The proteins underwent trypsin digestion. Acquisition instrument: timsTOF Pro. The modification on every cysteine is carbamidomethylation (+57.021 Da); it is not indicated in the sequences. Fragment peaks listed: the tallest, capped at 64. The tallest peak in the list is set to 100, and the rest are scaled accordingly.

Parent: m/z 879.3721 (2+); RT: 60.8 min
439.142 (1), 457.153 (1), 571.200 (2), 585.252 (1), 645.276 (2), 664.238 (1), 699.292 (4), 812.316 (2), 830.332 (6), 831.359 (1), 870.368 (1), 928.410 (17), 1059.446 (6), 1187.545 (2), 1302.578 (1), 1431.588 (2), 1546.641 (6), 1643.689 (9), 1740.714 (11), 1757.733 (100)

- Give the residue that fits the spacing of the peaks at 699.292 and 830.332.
  The separation is 131.040, consistent with methionine (M) at residue mass 131.040.

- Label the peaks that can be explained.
  y4 (645.276), y5 (831.359), y6 (928.410), y7 (1059.446), y8 (1187.545), y9 (1302.578), y11 (1546.641), y12 (1643.689), b5 (571.200), b6 (699.292), b7 (830.332), b4-NH3 (439.142), b7-H2O (812.316), prec-H2O^2 (870.368), prec (1757.733), PDED internal (457.153), PDEDK internal (585.252)

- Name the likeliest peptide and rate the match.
  NPDEDKMPWCFYR 99%